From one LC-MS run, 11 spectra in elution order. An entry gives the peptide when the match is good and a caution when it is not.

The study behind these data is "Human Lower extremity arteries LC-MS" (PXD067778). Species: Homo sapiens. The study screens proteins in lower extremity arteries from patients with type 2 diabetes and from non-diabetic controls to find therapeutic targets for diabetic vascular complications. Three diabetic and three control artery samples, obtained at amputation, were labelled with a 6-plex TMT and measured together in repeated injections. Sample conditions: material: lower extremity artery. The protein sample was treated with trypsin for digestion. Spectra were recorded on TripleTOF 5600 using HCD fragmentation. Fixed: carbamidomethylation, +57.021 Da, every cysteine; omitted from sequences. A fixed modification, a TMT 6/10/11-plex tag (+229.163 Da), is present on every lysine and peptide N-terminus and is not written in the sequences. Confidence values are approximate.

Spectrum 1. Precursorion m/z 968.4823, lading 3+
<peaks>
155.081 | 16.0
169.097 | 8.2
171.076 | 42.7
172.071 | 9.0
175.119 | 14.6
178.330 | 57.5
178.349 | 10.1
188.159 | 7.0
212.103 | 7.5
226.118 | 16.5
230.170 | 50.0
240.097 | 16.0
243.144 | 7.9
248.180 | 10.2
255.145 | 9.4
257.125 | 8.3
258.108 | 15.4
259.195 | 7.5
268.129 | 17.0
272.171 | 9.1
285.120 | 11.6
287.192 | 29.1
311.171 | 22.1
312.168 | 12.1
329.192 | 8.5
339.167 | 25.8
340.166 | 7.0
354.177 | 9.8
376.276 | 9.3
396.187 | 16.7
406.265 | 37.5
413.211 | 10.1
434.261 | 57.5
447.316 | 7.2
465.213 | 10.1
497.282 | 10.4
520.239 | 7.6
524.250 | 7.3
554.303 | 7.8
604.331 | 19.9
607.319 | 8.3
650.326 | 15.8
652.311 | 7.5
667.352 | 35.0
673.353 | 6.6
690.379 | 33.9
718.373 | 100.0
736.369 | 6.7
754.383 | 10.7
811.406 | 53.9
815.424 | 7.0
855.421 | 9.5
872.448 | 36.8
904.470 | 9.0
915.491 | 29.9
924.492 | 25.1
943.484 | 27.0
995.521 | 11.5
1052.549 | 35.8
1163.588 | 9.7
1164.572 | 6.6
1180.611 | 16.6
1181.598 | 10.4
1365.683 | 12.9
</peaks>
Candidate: GFP(ox)GNPGAP(ox)GSP(ox)GPAGQQGAIGSP(ox)GPAGPR
Match probability: 65%
Other possibilities: none found
Neutral mass: 2902.425 Da
Fragment ions:
ion	m/z
b5	718.373
b2	434.261
y9	811.406
whole tag	230.170
internal P(ox)G	171.076
a2	406.265
b7	872.448
y12	1052.549
y7	667.352
a5	690.379
a8	915.491
b1	287.192
b8	943.484
internal PGAP(ox)	339.167
y10	924.492
b4	604.331
internal P(ox)GP	268.129
internal PGAP(ox)G	396.187
y13	1180.611
internal PGA	226.118
internal PG	155.081
internal P(ox)GS-H2O	240.097
y7-NH3	650.326
internal P(ox)GS	258.108
y1	175.119
y15	1365.683
y3-NH3	312.168
internal P(ox)GN	285.120
y11	995.521
y8	754.383
y5	497.282
internal PAGQ	354.177
y13-NH3	1163.588
b7-NH3	855.421
y2-NH3	255.145
y2	272.171
internal GN	172.071
y3	329.192
internal QQ	257.125
internal PA	169.097
y6	554.303
internal NP	212.103
a1	259.195
internal P(ox)GPAGQ	524.250
b6	815.424
y8-H2O	736.369

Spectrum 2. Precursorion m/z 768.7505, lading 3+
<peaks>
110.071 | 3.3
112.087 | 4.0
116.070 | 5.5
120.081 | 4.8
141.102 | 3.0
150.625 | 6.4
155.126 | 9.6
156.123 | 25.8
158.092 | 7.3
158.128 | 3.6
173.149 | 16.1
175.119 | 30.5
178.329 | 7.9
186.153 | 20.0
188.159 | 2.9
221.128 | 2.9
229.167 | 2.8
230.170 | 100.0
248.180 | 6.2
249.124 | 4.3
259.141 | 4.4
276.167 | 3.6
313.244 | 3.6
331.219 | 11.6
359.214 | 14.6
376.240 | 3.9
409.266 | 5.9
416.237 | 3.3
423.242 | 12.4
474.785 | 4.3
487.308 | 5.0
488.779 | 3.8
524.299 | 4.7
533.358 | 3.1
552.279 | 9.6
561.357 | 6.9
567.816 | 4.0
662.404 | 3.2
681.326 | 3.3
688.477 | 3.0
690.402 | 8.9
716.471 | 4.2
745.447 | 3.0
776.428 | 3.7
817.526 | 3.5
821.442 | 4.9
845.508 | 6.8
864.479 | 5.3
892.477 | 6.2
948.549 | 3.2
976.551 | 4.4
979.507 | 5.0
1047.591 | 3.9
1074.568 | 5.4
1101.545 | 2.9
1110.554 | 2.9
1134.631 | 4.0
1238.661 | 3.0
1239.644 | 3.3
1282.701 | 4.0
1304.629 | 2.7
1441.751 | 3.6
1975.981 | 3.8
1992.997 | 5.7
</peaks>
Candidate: EKEMASMKEEFTR isolated at M+1
Match probability: 99%
Other possibilities: none found
Modifications: only the fixed ones
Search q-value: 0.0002
Neutral mass: 2303.230 Da (M+1 peak)
Fragment ions:
ion	m/z
whole tag	230.170
y1	175.119
b1	359.214
y3	423.242
a1	331.219
y4	552.279
y1-NH3	158.092
b3	845.508
imm F	120.081
b5 2+	524.299
b4	976.551
y2-NH3	259.141
b2	716.471
b6	1134.631
imm R-NH3	112.087
b6 2+	567.816
b5	1047.591
b4 2+	488.779
y2	276.167
a3	817.526
y8-NH3	1239.644
y5	681.326
a2	688.477

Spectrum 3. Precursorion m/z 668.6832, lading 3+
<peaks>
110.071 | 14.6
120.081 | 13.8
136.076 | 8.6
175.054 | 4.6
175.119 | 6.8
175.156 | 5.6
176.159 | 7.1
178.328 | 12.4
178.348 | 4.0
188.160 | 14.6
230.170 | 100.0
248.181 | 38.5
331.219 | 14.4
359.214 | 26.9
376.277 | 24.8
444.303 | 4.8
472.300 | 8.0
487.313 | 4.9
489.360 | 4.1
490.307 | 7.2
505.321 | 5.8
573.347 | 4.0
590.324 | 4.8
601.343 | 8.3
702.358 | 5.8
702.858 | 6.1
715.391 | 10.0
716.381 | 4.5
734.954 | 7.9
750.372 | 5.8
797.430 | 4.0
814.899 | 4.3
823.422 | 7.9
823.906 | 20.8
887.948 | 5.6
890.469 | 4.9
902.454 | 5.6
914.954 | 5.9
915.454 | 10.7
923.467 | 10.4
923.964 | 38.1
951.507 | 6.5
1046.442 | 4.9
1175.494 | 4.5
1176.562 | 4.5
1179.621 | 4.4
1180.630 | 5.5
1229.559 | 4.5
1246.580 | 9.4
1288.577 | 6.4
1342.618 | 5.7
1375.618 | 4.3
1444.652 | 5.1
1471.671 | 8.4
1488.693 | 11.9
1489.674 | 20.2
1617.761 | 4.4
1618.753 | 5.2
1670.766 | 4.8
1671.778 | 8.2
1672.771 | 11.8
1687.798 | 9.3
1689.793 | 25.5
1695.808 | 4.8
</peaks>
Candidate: unassigned
Neutral mass: 2003.028 Da

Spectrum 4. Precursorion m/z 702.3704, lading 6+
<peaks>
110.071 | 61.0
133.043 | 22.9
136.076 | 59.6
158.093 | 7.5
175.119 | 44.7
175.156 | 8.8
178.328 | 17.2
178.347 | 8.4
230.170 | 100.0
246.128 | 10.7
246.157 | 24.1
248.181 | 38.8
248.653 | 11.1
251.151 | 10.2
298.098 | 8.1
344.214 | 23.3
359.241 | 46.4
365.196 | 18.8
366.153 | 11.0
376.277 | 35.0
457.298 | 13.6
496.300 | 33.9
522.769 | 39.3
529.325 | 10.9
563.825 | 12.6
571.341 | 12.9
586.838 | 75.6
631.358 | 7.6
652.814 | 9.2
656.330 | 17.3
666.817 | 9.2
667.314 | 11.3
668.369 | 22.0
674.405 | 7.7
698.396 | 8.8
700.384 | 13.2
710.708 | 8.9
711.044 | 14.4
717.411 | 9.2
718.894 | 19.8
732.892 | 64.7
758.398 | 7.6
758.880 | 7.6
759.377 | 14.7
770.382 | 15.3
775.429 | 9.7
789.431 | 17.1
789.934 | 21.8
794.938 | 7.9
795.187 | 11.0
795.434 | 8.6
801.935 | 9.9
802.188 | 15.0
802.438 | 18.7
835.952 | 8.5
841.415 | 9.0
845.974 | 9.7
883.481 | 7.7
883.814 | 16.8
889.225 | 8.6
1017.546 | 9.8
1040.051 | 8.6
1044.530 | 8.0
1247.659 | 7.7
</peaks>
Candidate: NLNEKDYELLCLDGTRKPVEEYANCHLAR isolated at M+1
Match probability: 99%
Other possibilities: none found
Modifications: only the fixed ones
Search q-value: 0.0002
Neutral mass: 4208.179 Da (M+1 peak)
Fragment ions:
ion	m/z
whole tag	230.170
b6 2+	586.838
b8 2+	732.892
imm H	110.071
imm Y	136.076
y3	359.241
y1	175.119
y4	496.300
y2	246.157
b1	344.214
imm C(cam)	133.043
b7 2+	668.369
b9 2+ isotope	789.934
y5	656.330
b9 2+	789.431
y16 3+ isotope	711.044
b2	457.298
b4	700.384
b3	571.341
y4 2+	248.653
b5 2+	529.325
internal HL	251.151
b10 2+	845.974
y7	841.415
y16 3+	710.708
b13 2+	1040.051
internal CH	298.098
y1-NH3	158.093

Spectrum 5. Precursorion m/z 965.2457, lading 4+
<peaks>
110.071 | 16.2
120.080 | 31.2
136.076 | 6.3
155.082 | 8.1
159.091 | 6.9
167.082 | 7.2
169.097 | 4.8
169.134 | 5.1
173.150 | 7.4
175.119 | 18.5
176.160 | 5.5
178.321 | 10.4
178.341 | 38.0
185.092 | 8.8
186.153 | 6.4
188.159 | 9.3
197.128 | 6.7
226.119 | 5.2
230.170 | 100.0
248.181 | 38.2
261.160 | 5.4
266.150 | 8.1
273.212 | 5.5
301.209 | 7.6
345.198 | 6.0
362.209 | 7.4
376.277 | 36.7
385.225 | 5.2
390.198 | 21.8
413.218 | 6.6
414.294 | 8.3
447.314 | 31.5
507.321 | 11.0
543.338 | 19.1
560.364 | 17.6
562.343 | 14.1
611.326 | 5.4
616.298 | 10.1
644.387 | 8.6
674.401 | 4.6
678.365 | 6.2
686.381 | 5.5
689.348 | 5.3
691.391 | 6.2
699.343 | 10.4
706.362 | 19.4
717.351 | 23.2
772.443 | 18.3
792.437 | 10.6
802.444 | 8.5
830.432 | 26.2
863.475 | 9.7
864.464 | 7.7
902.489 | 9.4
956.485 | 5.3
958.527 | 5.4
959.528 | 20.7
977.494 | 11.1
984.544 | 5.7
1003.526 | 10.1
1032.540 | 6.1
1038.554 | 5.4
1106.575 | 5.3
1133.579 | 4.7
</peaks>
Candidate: ALETQMEEM(ox)KTQLEELEDELQATEDAK isolated at M+2
Match probability: 75%
Other possibilities: ALETQM(ox)EEMKTQLEELEDELQATEDAK isolated at M+2 (20%)
The doubt is over which residue is modified.
Neutral mass: 3856.954 Da (M+2 peak)
Fragment ions (best match):
ion	m/z
whole tag	230.170
y1	376.277
y2	447.314
b3	543.338
b5	772.443
y3	562.343
y5	792.437
y6	863.475
b4	644.387
b2	414.294
b1	301.209
y4	691.391
b7	1032.540
a1	273.212
b15 2+	1133.579

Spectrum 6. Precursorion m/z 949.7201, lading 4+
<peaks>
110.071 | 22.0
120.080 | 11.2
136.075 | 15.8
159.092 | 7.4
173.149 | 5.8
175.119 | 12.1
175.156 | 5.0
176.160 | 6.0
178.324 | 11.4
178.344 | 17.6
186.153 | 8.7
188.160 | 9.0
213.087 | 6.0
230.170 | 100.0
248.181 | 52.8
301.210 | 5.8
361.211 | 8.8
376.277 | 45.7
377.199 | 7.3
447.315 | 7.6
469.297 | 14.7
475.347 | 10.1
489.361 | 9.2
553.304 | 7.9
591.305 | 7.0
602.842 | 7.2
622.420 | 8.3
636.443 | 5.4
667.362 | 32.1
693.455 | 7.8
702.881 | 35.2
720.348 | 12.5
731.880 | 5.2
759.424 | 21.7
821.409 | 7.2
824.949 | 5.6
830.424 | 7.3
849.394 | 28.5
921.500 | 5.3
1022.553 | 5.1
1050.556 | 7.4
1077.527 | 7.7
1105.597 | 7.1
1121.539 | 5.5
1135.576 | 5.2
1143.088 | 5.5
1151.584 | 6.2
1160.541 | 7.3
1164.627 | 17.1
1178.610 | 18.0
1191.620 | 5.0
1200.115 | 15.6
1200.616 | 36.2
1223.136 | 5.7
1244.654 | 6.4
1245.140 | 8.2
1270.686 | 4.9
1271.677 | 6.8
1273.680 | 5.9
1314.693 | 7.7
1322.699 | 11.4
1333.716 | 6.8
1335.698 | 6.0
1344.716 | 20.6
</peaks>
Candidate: MKEEEVEALM(ox)AGQEDSNGCINYEAFVK isolated at M+1
Match probability: 75%
Other possibilities: MKEEEVEALM(ox)AGQEDSN(deam)GCINYEAFVK (15%)
Either deamidation, or the instrument picked a heavier isotope.
Neutral mass: 3794.851 Da (M+1 peak)
Fragment ions (best match):
ion	m/z
whole tag	230.170
y1	376.277
b8 2+	702.881
b7 2+	667.362
b9 2+	759.424
imm Y	136.075
imm F	120.080
y2	475.347
b1	361.211
y3	622.420
b5 2+	553.304
y4	693.455
b6 2+	602.842
b5	1105.597
b7	1333.716

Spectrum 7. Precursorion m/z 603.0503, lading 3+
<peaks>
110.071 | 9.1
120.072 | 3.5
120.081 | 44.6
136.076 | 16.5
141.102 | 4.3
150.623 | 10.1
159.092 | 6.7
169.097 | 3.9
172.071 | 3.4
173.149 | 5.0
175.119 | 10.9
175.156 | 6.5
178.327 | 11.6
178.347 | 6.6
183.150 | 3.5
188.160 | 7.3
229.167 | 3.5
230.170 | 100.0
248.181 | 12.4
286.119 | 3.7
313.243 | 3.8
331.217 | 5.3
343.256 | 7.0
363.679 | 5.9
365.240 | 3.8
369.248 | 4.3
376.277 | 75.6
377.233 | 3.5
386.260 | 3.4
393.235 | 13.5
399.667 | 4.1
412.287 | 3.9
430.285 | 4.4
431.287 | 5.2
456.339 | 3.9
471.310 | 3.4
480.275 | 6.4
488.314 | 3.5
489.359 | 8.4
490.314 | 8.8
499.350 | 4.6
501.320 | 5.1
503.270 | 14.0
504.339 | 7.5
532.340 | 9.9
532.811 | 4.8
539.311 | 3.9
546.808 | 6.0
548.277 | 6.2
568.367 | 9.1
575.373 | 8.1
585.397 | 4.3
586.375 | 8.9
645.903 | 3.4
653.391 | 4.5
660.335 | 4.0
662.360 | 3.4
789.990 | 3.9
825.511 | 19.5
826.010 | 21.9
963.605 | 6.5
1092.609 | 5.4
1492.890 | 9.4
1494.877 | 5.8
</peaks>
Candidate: STVLTIPEIIIK with a sodium ion in place of a proton (+21.982 Da) (unlocalised)
Match probability: 40%
Other possibilities: none found
Neutral mass: 1806.129 Da
Fragment ions:
ion	m/z
whole tag	230.170
y1	376.277
y2	489.359
y6	963.605
b8	1092.609

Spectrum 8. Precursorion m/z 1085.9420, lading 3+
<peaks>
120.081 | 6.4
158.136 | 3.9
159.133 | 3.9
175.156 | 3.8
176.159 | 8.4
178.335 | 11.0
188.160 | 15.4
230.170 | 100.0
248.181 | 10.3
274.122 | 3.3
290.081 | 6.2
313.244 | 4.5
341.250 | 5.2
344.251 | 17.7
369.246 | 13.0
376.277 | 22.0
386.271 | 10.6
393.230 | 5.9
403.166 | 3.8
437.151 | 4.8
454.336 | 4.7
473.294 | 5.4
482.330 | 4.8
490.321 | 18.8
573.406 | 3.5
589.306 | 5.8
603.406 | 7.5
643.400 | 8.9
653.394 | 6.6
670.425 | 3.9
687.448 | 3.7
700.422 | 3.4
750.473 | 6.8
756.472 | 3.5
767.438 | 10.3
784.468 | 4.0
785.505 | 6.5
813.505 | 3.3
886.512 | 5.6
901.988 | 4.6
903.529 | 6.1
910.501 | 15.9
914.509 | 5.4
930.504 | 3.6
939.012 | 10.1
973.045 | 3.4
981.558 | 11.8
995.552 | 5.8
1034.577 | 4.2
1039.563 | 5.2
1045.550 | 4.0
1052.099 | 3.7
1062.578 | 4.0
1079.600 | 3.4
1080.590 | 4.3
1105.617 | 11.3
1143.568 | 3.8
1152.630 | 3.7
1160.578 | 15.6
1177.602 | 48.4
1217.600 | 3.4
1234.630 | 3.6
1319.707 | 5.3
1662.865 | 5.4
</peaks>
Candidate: RIGNNFMDGLKDGIILCEFINK isolated at M+1
Match probability: 99%
Other possibilities: none found
Modifications: only the fixed ones
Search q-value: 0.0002
Neutral mass: 3254.804 Da (M+1 peak)
Fragment ions:
ion	m/z
whole tag	230.170
b8	1177.602
y1	376.277
y2	490.321
b12 2+	910.501
b8-NH3	1160.578
b1	386.271
b5-NH3	767.438
b13 2+	939.012
internal DGLK	643.400
y3	603.406
y4	750.473
b4-NH3	653.394
imm F	120.081
internal CE	290.081
b14 2+	995.552
b8 2+	589.306
b6-NH3	914.509
y2-NH3	473.294
internal CEF	437.151
b2-NH3	482.330
b12-NH3 2+	901.988
a7	1034.577
b7-NH3	1045.550
b5	784.468
b7	1062.578
b4	670.425
internal LCE	403.166
y7	1152.630
b15 2+	1052.099
b9	1234.630
b13-NH3 2+	930.504
a5	756.472
b9-NH3	1217.600
parent-H2O 3+	1079.600
internal LC	274.122

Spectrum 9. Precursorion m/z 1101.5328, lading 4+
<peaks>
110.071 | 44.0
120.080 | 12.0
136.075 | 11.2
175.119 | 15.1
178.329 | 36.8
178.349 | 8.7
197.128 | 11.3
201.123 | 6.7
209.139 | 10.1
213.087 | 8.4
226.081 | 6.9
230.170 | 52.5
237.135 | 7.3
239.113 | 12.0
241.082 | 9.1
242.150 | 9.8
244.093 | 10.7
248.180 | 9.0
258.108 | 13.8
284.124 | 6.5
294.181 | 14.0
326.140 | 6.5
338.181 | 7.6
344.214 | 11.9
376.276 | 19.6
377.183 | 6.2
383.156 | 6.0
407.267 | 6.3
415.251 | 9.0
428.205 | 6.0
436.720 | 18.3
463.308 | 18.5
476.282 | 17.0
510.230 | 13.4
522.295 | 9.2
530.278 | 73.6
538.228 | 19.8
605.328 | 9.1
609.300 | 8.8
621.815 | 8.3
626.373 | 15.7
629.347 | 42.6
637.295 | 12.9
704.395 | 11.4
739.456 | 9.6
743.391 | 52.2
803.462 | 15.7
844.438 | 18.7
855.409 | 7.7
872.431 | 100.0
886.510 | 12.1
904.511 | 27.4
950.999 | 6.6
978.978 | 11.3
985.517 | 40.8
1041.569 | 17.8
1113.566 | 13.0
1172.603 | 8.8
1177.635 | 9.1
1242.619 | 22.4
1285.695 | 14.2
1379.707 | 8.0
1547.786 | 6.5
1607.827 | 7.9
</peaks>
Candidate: NADVNELQEIASEPDSTHVYN(deam)VAEFDLMHTVVESLTR
Match probability: 75%
Other possibilities: NADVNELQEIASEPDSTHVYNVAEFDLMHTVVESLTR isolated at M+1 (15%)
Either deamidation, or the instrument picked a heavier isotope.
Neutral mass: 4402.102 Da
Fragment ions (best match):
ion	m/z
b6	872.431
b3	530.278
whole tag	230.170
b5	743.391
imm H	110.071
b4	629.347
b7	985.517
y8	904.511
b9	1242.619
internal PDSTH	538.228
a6	844.438
y9	1041.569
y4	476.282
y7	803.462
y1	175.119
y11	1285.695
internal QE	258.108
b8	1113.566
internal PDSTHV	637.295
imm F	120.080
internal TH	239.113
b1	344.214
y6	704.395
imm Y	136.075
internal NE	244.093
internal HV-CO	209.139
internal LQ	242.150
y5	605.328
b2	415.251
y10	1172.603
internal PD	213.087
b6-NH3	855.409
internal THV	338.181
internal HV	237.135
internal NE-H2O	226.081
internal TV	201.123
y13	1547.786

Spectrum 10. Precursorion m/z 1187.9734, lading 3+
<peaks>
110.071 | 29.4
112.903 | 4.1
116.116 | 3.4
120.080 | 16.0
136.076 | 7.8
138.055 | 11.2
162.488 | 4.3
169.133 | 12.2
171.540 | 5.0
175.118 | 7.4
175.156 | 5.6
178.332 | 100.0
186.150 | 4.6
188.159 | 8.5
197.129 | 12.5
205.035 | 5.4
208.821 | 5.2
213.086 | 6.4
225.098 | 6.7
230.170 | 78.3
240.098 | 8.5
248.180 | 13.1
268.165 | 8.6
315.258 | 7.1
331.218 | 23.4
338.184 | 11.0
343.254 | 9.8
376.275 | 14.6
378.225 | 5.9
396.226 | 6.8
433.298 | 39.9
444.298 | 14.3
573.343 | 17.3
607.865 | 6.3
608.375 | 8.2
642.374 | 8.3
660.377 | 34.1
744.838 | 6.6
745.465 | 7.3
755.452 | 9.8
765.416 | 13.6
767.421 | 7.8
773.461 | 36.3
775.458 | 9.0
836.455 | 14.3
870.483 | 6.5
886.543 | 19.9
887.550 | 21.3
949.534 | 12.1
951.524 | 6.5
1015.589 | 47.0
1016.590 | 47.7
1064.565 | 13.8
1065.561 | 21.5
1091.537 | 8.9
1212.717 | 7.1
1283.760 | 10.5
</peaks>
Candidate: TIESILEPVAQ(deam)QISHLVIMHEEGEVDGK isolated at M+1
Match probability: 35%
Other possibilities: TIESILEPVAQQ(deam)ISHLVIMHEEGEVDGK isolated at M+1 (30%); TIESILEPVAQQISHLVIMHEEGEVDGK isolated at M+2 (25%)
Either deamidation, or the instrument picked a heavier isotope.
Neutral mass: 3560.898 Da (M+1 peak)
Fragment ions (best match):
ion	m/z
whole tag	230.170
b7 isotope	1016.590
b7	1015.589
y2	433.298
b5	773.461
b4	660.377
imm H	110.071
b1	331.218
b6 isotope	887.550
b6	886.543
b3	573.343
y1	376.275
b2	444.298
internal ISH	338.184
b5-H2O	755.452
y8	1091.537
internal PVA	268.165
a5	745.465

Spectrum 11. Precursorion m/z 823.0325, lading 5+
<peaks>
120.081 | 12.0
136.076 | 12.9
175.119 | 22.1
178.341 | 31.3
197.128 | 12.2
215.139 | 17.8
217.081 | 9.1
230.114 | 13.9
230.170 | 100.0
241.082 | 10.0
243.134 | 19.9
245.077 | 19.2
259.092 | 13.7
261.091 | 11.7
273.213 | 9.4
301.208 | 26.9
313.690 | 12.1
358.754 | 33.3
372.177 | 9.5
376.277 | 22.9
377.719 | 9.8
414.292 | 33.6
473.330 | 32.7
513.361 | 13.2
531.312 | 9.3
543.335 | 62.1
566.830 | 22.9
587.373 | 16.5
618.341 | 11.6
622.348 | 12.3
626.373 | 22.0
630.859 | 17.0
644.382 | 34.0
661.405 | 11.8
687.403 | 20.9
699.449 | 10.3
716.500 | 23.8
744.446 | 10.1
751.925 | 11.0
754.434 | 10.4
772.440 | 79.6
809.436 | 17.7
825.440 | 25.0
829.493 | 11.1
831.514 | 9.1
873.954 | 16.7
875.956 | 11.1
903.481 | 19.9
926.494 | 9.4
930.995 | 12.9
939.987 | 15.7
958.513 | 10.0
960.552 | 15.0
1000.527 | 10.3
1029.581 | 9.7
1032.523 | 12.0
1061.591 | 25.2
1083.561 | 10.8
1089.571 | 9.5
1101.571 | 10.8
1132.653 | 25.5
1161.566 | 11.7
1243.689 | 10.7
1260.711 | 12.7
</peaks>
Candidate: ALETQMEEMKTQLEELEDELQATEDAKLR isolated at M+2
Match probability: 99%
Other possibilities: none found
Modifications: only the fixed ones
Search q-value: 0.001
Neutral mass: 4110.126 Da (M+2 peak)
Fragment ions:
ion	m/z
whole tag	230.170
b5	772.440
b3	543.335
b4	644.382
b2	414.292
y4 2+	358.754
b1	301.208
y8	1132.653
b10 2+	825.440
y4	716.500
y8 2+	566.830
y1	175.119
b4-H2O	626.373
y10 2+	687.403
b6	903.481
internal LE	243.134
internal ED	245.077
internal LE-CO	215.139
y12 2+	809.436
y9 2+	630.859
y13 2+	873.954
internal KTQ	587.373
b12 2+	939.987
internal TQ	230.114
internal EE	259.092
y9	1260.711
y9-NH3 2+	622.348
b7	1032.523
internal ME	261.091
b8	1161.566
b11 2+	875.956
y11 2+	751.925
y9-NH3	1243.689
b5-H2O	754.434
a5	744.446
internal EE-H2O	241.082
internal LEE	372.177
a1	273.213
y7 2+	531.312
internal ED-CO	217.081